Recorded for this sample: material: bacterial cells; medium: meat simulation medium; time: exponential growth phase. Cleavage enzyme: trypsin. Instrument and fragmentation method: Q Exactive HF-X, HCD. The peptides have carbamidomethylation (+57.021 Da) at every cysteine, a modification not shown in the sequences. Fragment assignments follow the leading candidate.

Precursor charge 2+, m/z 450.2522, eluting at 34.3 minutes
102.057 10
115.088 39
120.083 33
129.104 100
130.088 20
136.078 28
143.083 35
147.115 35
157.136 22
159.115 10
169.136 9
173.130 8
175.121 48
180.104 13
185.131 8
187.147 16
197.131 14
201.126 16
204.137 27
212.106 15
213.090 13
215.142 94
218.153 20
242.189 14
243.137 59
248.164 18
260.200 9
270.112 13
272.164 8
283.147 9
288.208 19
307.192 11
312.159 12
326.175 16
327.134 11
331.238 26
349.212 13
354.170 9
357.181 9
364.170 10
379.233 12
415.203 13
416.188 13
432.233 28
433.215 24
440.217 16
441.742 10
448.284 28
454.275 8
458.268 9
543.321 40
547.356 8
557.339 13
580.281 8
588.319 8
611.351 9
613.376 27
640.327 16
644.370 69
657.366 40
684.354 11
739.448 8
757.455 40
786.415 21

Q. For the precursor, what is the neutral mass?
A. Using (m/z − 1.00728) × 2, the mass is 898.490 Da.

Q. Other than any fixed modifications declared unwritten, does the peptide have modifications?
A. No reportable modification.

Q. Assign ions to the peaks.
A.
218.153 → y2+ +KA
331.238 → y3+ +L
543.321 → y5+ +PD
272.164 → y5++
657.366 → y6+ +N
786.415 → y7+ +E
243.137 → b2+ +LE
357.181 → b3+ +N
201.126 → y2-NH3+
215.142 → a2+
441.742 → precursor-NH3++
326.175 → PDL internal
327.134 → NPD internal
440.217 → NPDL internal
454.275 → PDLK internal
102.057 → imm E

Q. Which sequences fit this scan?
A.
  LENPDLKA: 0.99